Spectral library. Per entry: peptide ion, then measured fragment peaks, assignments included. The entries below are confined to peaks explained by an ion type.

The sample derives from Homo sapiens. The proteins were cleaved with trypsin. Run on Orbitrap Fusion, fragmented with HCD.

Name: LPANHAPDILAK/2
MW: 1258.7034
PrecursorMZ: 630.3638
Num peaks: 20
110.072 100 Imm-H
129.103 70 y1-H2O
130.087 13 y1-NH3
147.113 35 y1
183.150 11 a2
211.145 7 b2
218.150 20 y2
331.236 7 y3
408.705 8 b8 2+
444.319 12 y4
465.247 8 b9 2+
491.239 9 int. PANHA
573.819 40 y11 2+
604.324 10 b6
656.399 18 y6
727.435 13 y7
816.404 15 b8
864.493 10 y8
929.491 13 b9
1049.578 8 y10
Probability correct: 0.99

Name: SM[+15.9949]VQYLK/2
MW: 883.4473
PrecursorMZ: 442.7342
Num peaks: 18
72.082 41 Imm-V
84.045 7 Imm-Q-NH3
84.082 37 Imm-K-NH3
86.097 100 Imm-L/I
101.072 7 Imm-Q
129.103 52 y1-H2O
130.087 37 y1-NH3
136.076 12 Imm-Y
147.113 68 y1
171.077 20 b2-CH4SO
235.076 26 b2
260.198 12 y2
391.199 17 int. VQY
410.733 27 precursor-CH4SO 2+
423.262 16 y3
433.730 9 precursor-H2O 2+
551.320 9 y4
650.390 41 y5
Probability correct: 0.99